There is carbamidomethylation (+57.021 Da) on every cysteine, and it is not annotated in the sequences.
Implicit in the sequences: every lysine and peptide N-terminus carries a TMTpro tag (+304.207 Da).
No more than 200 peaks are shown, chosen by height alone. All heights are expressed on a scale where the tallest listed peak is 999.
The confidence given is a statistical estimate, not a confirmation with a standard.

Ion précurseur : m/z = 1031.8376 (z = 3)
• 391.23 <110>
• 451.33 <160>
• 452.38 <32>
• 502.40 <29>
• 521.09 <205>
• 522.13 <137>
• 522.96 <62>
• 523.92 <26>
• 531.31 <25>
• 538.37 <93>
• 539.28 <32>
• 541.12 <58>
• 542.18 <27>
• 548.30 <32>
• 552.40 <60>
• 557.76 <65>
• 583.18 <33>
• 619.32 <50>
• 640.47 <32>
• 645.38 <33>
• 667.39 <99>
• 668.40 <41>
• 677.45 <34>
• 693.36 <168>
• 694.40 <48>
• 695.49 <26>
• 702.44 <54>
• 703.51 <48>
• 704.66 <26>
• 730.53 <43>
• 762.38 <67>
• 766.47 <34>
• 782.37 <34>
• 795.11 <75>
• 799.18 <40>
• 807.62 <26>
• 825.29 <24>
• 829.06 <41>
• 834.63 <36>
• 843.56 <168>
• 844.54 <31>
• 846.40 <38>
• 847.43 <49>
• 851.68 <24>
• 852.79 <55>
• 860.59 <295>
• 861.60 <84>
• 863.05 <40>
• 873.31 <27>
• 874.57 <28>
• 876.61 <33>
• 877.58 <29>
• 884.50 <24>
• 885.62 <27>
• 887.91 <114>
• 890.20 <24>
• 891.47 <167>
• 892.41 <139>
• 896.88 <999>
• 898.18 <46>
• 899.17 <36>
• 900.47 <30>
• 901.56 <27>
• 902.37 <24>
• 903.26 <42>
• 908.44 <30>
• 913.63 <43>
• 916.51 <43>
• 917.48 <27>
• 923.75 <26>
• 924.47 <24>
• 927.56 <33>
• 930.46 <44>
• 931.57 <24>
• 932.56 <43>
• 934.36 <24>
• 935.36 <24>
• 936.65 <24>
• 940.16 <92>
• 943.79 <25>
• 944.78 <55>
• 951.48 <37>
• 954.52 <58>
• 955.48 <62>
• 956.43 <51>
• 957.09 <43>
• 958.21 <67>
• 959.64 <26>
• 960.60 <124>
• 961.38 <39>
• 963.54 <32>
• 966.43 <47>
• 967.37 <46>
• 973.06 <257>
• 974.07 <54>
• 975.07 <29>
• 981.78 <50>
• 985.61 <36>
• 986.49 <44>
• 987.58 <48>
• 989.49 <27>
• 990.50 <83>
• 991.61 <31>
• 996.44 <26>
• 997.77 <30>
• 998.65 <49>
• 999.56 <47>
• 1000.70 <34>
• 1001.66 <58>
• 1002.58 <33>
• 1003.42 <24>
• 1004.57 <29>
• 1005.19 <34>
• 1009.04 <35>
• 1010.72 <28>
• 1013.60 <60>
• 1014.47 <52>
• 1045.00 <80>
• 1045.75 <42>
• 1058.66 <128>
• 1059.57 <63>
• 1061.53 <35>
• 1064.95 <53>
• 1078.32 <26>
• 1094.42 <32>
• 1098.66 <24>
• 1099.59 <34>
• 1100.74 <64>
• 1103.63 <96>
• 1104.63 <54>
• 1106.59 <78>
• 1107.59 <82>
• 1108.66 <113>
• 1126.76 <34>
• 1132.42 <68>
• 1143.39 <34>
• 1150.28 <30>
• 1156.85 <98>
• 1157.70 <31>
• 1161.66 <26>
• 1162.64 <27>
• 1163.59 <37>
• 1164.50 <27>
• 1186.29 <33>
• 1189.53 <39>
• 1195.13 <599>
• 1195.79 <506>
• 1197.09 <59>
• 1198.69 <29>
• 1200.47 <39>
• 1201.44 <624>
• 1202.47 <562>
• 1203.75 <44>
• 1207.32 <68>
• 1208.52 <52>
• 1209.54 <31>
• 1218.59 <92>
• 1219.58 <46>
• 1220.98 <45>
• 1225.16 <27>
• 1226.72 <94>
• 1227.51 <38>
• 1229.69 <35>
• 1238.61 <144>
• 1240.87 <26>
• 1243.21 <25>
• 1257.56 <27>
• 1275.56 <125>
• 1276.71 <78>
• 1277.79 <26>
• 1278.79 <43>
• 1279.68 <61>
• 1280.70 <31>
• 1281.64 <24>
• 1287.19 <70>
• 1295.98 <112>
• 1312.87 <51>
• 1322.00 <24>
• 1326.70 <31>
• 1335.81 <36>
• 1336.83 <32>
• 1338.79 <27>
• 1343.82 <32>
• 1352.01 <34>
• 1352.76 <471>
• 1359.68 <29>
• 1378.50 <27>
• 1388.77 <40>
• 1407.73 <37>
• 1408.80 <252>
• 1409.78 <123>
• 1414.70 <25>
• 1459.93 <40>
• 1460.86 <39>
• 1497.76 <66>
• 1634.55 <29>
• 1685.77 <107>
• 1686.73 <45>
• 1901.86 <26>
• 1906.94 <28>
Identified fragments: [(762.38, "y_6"), (891.47, "y_7 +E"), (990.50, "y_8 +V"), (1103.63, "y_9 +L"), (1218.59, "y_10 +N(+0.98)"), (1275.56, "y_11 +G"), (1388.77, "y_12 +L"), (1685.77, "y_15 +PEA"), (843.56, "y_15++"), (1201.44, "y_22++"), (693.36, "b_3 +ICD"), (847.43, "b_5 +PG"), (960.60, "b_6 +L"), (1279.68, "b_9 +TAF"), (1408.80, "b_10 +E"), (1195.13, "b_20++"), (1058.66, "y_19-H2O++"), (694.40, "b_3 M+1"), (991.61, "y_8 M+1"), (1219.58, "y_10 M+1"), (1276.71, "y_11 M+1"), (1280.70, "b_9 M+1"), (1409.78, "b_10 M+1"), (1686.73, "y_15 M+1")]
Peptide: ICDPGLTAFEPEALGN(+0.98)LVEGMDFHR - 95%
PTMs: deamidation on N16
Theoretical neutral mass: 3092.4908 Da
Error: +0.1 ppm
Protein: Calcium/calmodulin-dependent protein kinase type II subunit delta (CAMK2D, Q13557)

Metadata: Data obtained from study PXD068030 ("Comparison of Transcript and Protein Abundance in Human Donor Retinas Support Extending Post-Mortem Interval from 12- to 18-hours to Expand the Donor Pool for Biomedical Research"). Derived from Homo sapiens. Experimental condition: material: retina (macular punch inferior to fovea); mixed in multiplex: post-mortem interval 12 h and 18 h, 7 donors; fraction: high pH fraction 22% acetonitrile. The proteins underwent trypsin digestion. Instrument used: Orbitrap Eclipse. Fragmentation used: CID. Expect fragment mass errors of up to 0.5 m/z.